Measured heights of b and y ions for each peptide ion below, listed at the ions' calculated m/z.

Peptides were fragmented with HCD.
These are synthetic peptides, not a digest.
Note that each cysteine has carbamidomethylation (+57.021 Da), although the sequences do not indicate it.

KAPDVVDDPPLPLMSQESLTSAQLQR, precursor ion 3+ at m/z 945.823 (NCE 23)
175.119 328 <y1+>
303.178 247 <y2+>
416.262 274 <y3+>
469.235 99 <b9++>
544.320 350 <y4+>
610.356 140 <b6+>
615.357 426 <y5+>
622.830 151 <b12++>
674.347 83 <y12++>
702.389 678 <y6+>
725.383 135 <b7+>
788.408 147 <b15++>
803.437 951 <y7+>
840.410 694 <b8+>
844.935 366 <y15++>
852.437 214 <b16++>
916.959 243 <b17++>
937.463 999 <b9+>
998.530 237 <y18++>
1003.553 628 <y9+>
1067.540 143 <b20++>
1132.596 335 <y10+>
1147.599 727 <b11+>
1260.654 281 <y11+>
1347.686 341 <y12+>
1357.736 127 <b13+>
1478.727 123 <y13+>
1488.777 179 <b14+>

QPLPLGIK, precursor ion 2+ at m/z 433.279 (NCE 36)
147.113 624 <y1+>
226.119 7 <b2+>
260.197 128 <y2+>
264.181 156 <y5++>
317.218 529 <y3+>
339.203 17 <b3+>
430.302 281 <y4+>
527.355 999 <y5+>
606.361 12 <b6+>
640.439 188 <y6+>
719.445 21 <b7+>
737.492 16 <y7+>

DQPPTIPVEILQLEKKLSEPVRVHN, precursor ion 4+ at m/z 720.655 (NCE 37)
133.061 999 <y1+>
244.093 655 <b2+>
270.120 123 <y2+>
361.209 122 <y6++>
525.289 180 <y4+>
589.836 119 <y10++>
653.883 112 <y11++>
721.410 675 <y6+>
743.430 193 <y19+++>
774.946 101 <y13++>
838.976 150 <y14++>
879.509 122 <y23+++>
895.518 156 <y15++>
937.485 333 <y8+>
952.060 107 <y16++>
1016.581 151 <y17++>
1050.569 232 <y9+>
1114.642 493 <y19++>
1178.664 161 <y10+>

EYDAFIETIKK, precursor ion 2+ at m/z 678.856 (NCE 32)
147.113 260 <y1+>
275.208 466 <y2+>
293.113 121 <b2+>
366.237 22 <y6++>
388.292 242 <y3+>
408.140 227 <b3+>
439.771 102 <y7++>
475.289 115 <y8++>
479.177 99 <b4+>
489.340 375 <y4+>
532.803 107 <y9++>
614.335 83 <y10++>
618.382 681 <y5+>
626.246 74 <b5+>
731.466 999 <y6+>
739.330 21 <b6+>
878.535 918 <y7+>
949.572 448 <y8+>
1064.599 739 <y9+>
1227.662 43 <y10+>

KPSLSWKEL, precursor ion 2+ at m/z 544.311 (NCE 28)
132.102 81 <y1+>
226.155 242 <b2+>
261.145 175 <y2+>
313.187 31 <b3+>
389.239 208 <y3+>
414.242 83 <b7++>
426.271 119 <b4+>
478.764 999 <b8++>
480.263 347 <y8++>
513.303 130 <b5+>
575.319 80 <y4+>
662.351 146 <y5+>
699.382 637 <b6+>
775.435 68 <y6+>
827.477 666 <b7+>
862.467 238 <y7+>
956.520 49 <b8+>
959.520 580 <y8+>